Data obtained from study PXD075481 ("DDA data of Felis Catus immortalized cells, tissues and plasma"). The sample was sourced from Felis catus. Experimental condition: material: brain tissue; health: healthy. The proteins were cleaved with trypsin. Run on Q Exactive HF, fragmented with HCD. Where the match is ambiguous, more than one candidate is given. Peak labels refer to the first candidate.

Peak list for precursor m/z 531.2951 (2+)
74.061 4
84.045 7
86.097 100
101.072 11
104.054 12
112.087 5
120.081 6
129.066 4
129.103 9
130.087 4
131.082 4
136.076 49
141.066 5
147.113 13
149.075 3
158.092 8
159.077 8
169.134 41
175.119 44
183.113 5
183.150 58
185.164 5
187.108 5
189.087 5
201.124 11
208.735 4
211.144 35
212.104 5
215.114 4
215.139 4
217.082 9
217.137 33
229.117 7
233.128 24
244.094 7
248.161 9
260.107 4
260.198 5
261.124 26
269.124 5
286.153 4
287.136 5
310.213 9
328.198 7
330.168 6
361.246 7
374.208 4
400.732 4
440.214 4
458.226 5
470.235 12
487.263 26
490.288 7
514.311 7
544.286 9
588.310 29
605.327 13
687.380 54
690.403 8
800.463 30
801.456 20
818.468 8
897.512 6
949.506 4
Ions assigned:
ion	m/z
y1 +R	175.119
y4 +PSQ	487.263
y5 +T	588.310
y6 +V	687.380
y7 +I	800.463
y7(2+)	400.732
y8 +P	897.512
b2 +YP	261.124
b3 +I	374.208
y1-NH3	158.092
y2-NH3	286.153
y4-NH3	470.235
a2	233.128
VT-H2O internal	183.113
PI-CO internal	183.150
VT internal	201.124
PI internal	211.144
PIV internal	310.213
T immonium	74.061
Q-NH3 immonium	84.045
L/I immonium	86.097
Q immonium	101.072
R-NH3 immonium	112.087
Y immonium	136.076
Best match: YPIVTPSQR with an M+1 precursor
Posterior probability: 90%
Modifications: none; Theoretical neutral mass: 1059.5713 Da; Cleavages seen: 6 of 8; Order not fixed by the main ion series: P6-Q8
Probable second peptide in the scan: IMQTVEITK (2+, m/z 531.80): y1 147.113, y2 248.161, y3 361.246, y4 490.288, y6 690.403, y7 818.468, y8 949.506